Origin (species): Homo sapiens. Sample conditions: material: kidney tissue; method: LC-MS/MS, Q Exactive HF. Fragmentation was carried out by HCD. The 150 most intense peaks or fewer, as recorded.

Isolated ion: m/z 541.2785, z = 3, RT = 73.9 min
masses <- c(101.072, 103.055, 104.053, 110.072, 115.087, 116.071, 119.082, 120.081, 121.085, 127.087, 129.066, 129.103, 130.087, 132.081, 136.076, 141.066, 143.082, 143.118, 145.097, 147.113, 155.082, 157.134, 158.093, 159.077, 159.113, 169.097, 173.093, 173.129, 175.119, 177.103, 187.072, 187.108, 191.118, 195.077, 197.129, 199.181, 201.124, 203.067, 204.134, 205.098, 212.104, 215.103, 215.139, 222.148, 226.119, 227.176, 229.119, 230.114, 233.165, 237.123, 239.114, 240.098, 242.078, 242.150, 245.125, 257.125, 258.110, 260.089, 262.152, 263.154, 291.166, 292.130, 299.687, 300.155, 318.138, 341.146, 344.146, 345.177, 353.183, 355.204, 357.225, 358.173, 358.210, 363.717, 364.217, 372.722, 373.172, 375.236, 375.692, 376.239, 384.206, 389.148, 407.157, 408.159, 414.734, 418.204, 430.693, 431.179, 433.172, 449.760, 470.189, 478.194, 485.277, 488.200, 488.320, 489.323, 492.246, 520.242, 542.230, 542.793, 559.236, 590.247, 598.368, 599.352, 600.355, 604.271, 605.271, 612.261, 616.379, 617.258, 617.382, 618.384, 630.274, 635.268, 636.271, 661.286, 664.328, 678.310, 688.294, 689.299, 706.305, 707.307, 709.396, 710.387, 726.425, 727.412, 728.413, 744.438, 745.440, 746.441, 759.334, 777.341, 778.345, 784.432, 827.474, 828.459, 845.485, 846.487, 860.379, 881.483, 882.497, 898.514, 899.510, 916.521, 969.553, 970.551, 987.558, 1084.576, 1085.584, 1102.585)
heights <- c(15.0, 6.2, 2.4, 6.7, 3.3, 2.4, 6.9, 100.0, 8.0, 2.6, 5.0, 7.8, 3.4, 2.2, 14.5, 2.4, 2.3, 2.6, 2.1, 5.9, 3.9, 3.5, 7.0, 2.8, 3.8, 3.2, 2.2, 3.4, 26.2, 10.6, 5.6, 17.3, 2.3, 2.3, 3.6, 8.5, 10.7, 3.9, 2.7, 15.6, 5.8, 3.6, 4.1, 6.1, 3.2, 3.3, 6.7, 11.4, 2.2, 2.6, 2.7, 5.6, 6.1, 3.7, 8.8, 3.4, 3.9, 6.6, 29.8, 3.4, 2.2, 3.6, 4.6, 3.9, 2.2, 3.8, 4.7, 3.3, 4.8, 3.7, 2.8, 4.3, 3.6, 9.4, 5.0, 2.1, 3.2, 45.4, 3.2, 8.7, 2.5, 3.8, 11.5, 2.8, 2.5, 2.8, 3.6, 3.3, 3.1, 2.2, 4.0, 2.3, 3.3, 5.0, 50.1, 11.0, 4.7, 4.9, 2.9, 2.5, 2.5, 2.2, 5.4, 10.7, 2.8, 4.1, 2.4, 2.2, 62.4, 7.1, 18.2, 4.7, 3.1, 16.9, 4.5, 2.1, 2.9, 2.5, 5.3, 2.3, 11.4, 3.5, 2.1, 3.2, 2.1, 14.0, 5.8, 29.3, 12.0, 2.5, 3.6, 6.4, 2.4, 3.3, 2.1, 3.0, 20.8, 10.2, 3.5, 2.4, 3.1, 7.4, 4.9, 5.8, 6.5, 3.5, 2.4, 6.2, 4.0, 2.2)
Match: FGSDLDAATQQLLSR, near certain, 99%
Modifications: none; Intensity explained: 79%; From protein: ATP synthase F(1) complex subunit alpha, mitochondrial (ATP5F1A, P25705); Residues: 449-463; Organism: Homo sapiens; Observed mass: 1620.814 Da; Order not shown by the fragments: F1-G2
Annotated peaks:
ion	m/z
Q immonium	101.072
int. AA-CO	115.087
F immonium	120.081
F immonium 13C	121.085
int. AA	143.082
int. AT-CO	145.097
int. AT-H2O	155.082
y1-NH3	158.093
int. DA-CO	159.077
int. AT	173.093
int. LS-CO	173.129
y1	175.119
a2	177.103
int. DA	187.072
int. LL-CO	199.181
int. LS	201.124
int. SD	203.067
b2	205.098
int. TQ-H2O	212.104
int. LL	227.176
int. DL	229.119
int. TQ	230.114
int. GSD-H2O	242.078
int. QL	242.150
y2-NH3	245.125
int. QQ	257.125
int. DAA	258.110
int. GSD	260.089
y2	262.152
y2 13C	263.154
b3	292.130
y5-H2O^2	299.687
int. LDA	300.155
int. DLD	344.146
y3-H2O	357.225
int. TQQ	358.173
y3-NH3	358.210
y6-H2O^2	363.717
y6-H2O^2 13C	364.217
y6^2	372.722
int. GSDL	373.172
y3	375.236
y3 13C	376.239
b4-H2O	389.148
b4	407.157
b4 13C	408.159
y7-NH3^2	414.734
int. SDLD	431.179
y8-H2O^2	449.760
y9-H2O^2	485.277
y4	488.320
y4 13C	489.323
a5	492.246
b5	520.242
y5-H2O	598.368
y5-NH3	599.352
y5-NH3 13C	600.355
y5	616.379
b6-H2O	617.258
y5 13C	617.382
y5 13C2	618.384
b6	635.268
b6 13C	636.271
a7	678.310
b7-H2O	688.294
b7-H2O 13C	689.299
b7	706.305
b7 13C	707.307
y6-H2O	726.425
y6-NH3	727.412
y6-NH3 13C	728.413
y6	744.438
y6 13C	745.440
y6 13C2	746.441
b8-H2O	759.334
b8	777.341
b8 13C	778.345
y7-H2O	827.474
y7-NH3	828.459
y7	845.485
y7 13C	846.487
b9-H2O	860.379
y8-H2O	898.514
y8-H2O 13C	899.510
y8	916.521
y9-H2O	969.553
y9-H2O 13C	970.551
y9	987.558
y10-H2O	1084.576
y10-H2O 13C	1085.584
y10	1102.585